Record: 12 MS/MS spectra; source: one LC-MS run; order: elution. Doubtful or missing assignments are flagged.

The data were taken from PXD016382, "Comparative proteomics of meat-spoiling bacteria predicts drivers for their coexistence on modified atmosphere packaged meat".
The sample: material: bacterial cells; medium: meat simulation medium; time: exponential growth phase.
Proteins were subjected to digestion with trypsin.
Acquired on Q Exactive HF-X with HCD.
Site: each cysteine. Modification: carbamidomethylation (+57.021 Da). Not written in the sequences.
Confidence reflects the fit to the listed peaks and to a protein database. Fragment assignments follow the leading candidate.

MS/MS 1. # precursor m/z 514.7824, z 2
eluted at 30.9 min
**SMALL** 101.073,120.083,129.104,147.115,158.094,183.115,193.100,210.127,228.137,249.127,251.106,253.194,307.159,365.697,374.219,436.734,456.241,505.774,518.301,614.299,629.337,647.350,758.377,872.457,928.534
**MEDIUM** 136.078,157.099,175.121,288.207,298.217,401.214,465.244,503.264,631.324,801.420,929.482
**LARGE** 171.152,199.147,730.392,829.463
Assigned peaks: y_1 175.121, y_2 288.207, y_4 518.301, y_5 647.350, y_6²⁺ 365.697, y_7 801.420, y_7²⁺ 401.214, y_8 872.457, y_8²⁺ 436.734, y_9 929.482, y_9²⁺ 465.244, b_2 157.099, b_3 228.137, y_1-NH3 158.094, y_5-H2O 629.337, y_9-H2O²⁺ 456.241, b_3-H2O 210.127, a_2 129.104, precursor-H2O²⁺ 505.774
Match: VGAAT(-18.01)ETELR
Match confidence: 0.80
Competing matches: VGAATE(-18.01)TELR (confidence 0.10)

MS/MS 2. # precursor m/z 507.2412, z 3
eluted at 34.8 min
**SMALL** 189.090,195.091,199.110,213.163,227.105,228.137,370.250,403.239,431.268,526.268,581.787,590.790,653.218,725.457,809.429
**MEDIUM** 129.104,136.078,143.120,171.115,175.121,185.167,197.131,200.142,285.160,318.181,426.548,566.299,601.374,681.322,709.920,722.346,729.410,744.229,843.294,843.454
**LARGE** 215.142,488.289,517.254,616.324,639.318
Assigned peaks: a_2 129.104, imm(Y) 136.078
Match: VGHFSYTEYSSGGK isolated at M+1
Match confidence: 0.50

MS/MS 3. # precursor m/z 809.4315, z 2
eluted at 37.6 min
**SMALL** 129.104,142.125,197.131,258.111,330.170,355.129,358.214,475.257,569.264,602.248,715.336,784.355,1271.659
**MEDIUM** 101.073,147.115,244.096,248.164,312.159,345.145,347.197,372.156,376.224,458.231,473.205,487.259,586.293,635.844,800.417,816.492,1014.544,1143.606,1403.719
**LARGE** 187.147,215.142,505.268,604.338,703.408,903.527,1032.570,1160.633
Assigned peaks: y_1 147.115, y_2 248.164, y_3 376.224, y_4 505.268, y_5 604.338, y_6 703.408, y_7 816.492, y_8 903.527, y_9 1032.570, y_10 1160.633, y_12 1403.719, b_2 215.142, b_3 330.170, b_4 458.231, b_5 586.293, b_6 715.336, y_1-H2O 129.104, y_3-H2O 358.214, y_4-H2O 487.259, y_10-NH3 1143.606, y_11-NH3 1271.659, y_11-H2O²⁺ 635.844, b_2-H2O 197.131, b_3-H2O 312.159, b_5-NH3 569.264, b_7-H2O 784.355, a_2 187.147, internal DQ 244.096, internal QE 258.111, internal TDQ 345.145, internal DQQ 372.156, internal TDQQ 473.205, imm(Q) 101.073
Match: ITDQQESIVVEQTK
Match confidence: 0.99

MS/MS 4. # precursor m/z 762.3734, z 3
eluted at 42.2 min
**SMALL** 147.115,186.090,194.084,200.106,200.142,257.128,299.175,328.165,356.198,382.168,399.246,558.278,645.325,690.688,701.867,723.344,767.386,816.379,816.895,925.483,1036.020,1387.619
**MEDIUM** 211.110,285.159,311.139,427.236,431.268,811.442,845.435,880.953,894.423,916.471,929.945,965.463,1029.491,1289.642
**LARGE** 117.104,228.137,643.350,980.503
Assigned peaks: y_1 147.115, y_4 431.268, y_6 643.350, y_8 811.442, y_9 925.483, y_13 1387.619, y_15²⁺ 816.379, y_17²⁺ 894.423, y_18²⁺ 929.945, y_19²⁺ 965.463, y_21²⁺ 1029.491, b_2 228.137, b_3 285.159, b_4 356.198, b_5 427.236, y_13-H3PO4 1289.642, y_13-H3PO4²⁺ 645.325, y_14-H3PO4²⁺ 701.867, y_17-H3PO4²⁺ 845.435, y_18-H3PO4²⁺ 880.953, y_19-H3PO4²⁺ 916.471, y_21-H3PO4²⁺ 980.503, b_2-NH3 211.110, a_2 200.142, internal QG 186.090, internal GAA 200.106, internal QGA 257.128, internal AAGV 299.175, internal QGAA 328.165
Match: VQGAAAGVMISAS(+79.97)HNPAPDNGIK
Match confidence: 0.65
Competing matches: VQGAAAGVMIS(+79.97)ASHNPAPDNGIK (confidence 0.30)

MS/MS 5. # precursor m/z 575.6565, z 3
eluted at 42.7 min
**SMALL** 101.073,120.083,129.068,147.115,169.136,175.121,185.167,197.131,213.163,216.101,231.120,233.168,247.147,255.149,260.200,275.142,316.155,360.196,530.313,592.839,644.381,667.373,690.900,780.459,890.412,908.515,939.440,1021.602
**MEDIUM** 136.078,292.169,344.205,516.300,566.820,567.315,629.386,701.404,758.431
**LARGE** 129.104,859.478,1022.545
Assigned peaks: y_1 175.121, y_4 530.313, y_5 667.373, y_6 780.459, y_7 908.515, y_8 1021.602, y_9²⁺ 592.839, y_11²⁺ 690.900, b_2 129.068, a_2 101.073, imm(Y) 136.078
Match: GANTPVYIQIHNQIR isolated at M+1
Match confidence: 0.98

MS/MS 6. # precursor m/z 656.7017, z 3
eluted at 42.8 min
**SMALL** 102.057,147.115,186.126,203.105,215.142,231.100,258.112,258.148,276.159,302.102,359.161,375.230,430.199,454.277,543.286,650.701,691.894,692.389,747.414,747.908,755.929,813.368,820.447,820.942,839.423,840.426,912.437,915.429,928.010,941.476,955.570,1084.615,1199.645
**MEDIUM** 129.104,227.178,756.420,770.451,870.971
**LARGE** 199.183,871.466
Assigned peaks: y_1 147.115, y_2 276.159, y_3 375.230, y_7 770.451, y_9 955.570, y_10 1084.615, y_11 1199.645, y_13²⁺ 692.389, y_14²⁺ 756.420, y_15²⁺ 820.942, y_16²⁺ 871.466, y_17²⁺ 928.010, b_2 227.178, y_1-H2O 129.104, y_2-H2O 258.148, y_14-H2O²⁺ 747.414, y_14-NH3²⁺ 747.908, a_2 199.183, precursor-H2O³⁺ 650.701, internal GK 186.126, internal TE-CO 203.105, internal LT 215.142, internal TE 231.100, internal EQ 258.112, internal N(+0.98)EG 302.102, internal TEQ 359.161, internal TEQA 430.199, imm(E) 102.057
Match: ILTEQALN(+0.98)EGKPANIVEK
Match confidence: 0.98

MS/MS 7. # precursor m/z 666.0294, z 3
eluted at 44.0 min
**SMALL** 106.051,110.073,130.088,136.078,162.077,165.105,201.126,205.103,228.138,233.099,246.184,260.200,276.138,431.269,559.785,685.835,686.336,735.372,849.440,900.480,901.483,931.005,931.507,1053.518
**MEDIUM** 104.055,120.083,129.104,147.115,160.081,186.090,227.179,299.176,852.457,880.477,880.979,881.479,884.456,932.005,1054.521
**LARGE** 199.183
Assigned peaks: y_1 147.115, y_2 260.200, y_8 900.480, b_2 227.179, y_1-NH3 130.088, y_6-H2O 686.336, a_2 199.183, imm(M) 104.055, imm(H) 110.073, y_8 isotope 901.483
Match: LIANIVGHM(+15.99)QPVEDEAIK isolated at M+3
Match confidence: 0.50

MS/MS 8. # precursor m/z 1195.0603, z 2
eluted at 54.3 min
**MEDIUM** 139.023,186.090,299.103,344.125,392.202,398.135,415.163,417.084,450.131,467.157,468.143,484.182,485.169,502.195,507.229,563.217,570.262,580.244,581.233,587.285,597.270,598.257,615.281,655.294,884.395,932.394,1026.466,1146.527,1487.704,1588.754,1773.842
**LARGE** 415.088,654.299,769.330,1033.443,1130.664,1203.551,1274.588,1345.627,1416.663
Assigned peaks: y_3 392.202, y_4 507.229, y_5 654.299, y_6 769.330, y_7 932.394, y_8 1033.443, y_9 1146.527, y_10 1203.551, y_11 1274.588, y_12 1345.627, y_13 1416.663, y_14 1487.704, y_15 1588.754, y_17 1773.842, b_2 186.090, b_4 415.163, b_5 502.195, b_6 615.281, b_4-NH3 398.135, b_5-H2O 484.182, b_5-NH3 485.169, b_6-H2O 597.270, b_6-NH3 598.257, b_11-NH3 1026.466, a_6 587.285, internal NND 344.125
Match: ANNDSIGQTAAAAGLTYDFDNMK isolated at M+1
Match confidence: 0.99

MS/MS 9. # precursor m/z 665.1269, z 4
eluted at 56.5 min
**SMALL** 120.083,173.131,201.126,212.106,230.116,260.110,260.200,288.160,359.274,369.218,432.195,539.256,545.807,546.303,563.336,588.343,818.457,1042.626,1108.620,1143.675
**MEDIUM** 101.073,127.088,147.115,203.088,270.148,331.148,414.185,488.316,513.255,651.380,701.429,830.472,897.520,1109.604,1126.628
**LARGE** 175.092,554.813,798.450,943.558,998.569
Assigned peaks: none
Match: no peptide assigned

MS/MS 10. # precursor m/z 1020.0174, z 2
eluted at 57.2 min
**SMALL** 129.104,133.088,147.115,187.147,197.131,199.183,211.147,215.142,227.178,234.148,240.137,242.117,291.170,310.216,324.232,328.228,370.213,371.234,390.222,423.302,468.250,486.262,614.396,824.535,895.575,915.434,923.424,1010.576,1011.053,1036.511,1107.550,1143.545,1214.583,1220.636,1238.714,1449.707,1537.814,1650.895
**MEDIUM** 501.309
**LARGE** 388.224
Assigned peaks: y_1 147.115, y_8 923.424, y_9 1036.511, y_10 1107.550, y_11 1220.636, y_13 1449.707, b_2 227.178, y_1-H2O 129.104, a_2 199.183
Match: IIFSEN(+0.98)NIAISTLEDCAK
Match confidence: 0.50
Competing matches: IIFSENN(+0.98)IAISTLEDCAK (confidence 0.40)

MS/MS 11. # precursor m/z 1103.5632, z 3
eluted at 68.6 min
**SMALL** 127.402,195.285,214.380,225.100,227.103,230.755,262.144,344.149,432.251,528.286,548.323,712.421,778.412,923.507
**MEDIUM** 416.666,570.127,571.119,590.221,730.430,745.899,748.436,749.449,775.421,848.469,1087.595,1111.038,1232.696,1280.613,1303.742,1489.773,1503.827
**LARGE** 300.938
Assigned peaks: y_2 262.144, y_4 432.251, y_7 775.421, y_13 1489.773, b_2 225.100, b_5 548.323, b_7 748.436, b_10 1087.595, b_7-H2O 730.430
Match: HSPLLSLPNQPM(+15.99)DNEQPLEDLFTELGLDK isolated at M+2
Match confidence: 0.75
Competing matches: HSPLLSLPNQPM(+15.99)DN(+0.98)EQPLEDLFTELGLDK isolated at M+1 (confidence 0.10)

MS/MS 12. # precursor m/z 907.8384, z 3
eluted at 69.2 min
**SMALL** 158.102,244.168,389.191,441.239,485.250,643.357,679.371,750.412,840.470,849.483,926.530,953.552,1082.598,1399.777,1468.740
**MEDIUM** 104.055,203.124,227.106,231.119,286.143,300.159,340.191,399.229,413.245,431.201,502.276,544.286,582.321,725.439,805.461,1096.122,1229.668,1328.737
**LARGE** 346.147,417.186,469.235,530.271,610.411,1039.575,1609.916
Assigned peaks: y_2 244.168, y_5 610.411, y_6 725.439, y_7 840.470, y_8 953.552, y_9 1082.598, y_10 1229.668, y_11 1328.737, y_12 1399.777, y_14 1609.916, y_14²⁺ 805.461, y_16²⁺ 926.530, y_18²⁺ 1039.575, y_19²⁺ 1096.122, b_2 231.119, b_3 346.147, b_4 417.186, b_5 530.271, b_6 643.357, a_2 203.124, a_4 389.191, a_5 502.276, internal PE 227.106, internal VDA 286.143, internal DAI 300.159, internal LPE 340.191, internal VDAI 399.229, internal DAIL 413.245, internal PELE 469.235, internal PELEPL 679.371, imm(M) 104.055
Match: MVDAILPELEPLAVFEIDDPIRPK isolated at M+1
Match confidence: 0.99